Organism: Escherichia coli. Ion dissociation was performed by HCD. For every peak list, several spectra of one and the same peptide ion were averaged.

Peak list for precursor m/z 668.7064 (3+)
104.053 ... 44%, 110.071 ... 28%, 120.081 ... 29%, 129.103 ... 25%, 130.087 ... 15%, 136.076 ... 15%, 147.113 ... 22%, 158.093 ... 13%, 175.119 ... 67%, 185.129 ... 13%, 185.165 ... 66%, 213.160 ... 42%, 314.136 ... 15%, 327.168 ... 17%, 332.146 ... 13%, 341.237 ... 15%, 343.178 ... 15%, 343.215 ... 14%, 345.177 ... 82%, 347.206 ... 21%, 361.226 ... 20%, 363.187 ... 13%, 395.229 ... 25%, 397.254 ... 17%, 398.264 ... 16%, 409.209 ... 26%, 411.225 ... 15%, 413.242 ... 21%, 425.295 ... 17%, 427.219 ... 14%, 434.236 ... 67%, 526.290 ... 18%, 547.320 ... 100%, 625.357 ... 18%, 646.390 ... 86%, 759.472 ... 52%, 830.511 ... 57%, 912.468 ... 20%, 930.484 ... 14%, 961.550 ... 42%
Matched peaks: 547.320 is y5 | 646.390 is y6 | 434.236 is y4 | 175.119 is y1 | 185.165 is a2 | 830.511 is y8 | 759.472 is y7 | 104.053 is Imm-M | 213.160 is b2 | 961.550 is y9 | 347.206 is y3 | 912.468 is b9-H2O | 526.290 is b5-H2O | 625.357 is b6-H2O | 314.136 is int. TET-H2O | 930.484 is b9 | 158.093 is y1-NH3 | 185.129 is int. AL | 332.146 is int. TET
Possible sequences:
  VLTETVADTLMALVLSTAR, probability 99%
Modifications: none
Chemical formula: C87H154N22O29S
Matched intensity: 62%
Cleavages seen: 10 of 18
Order not fixed by the main ion series: V1-L2, T3-T9, T17-A18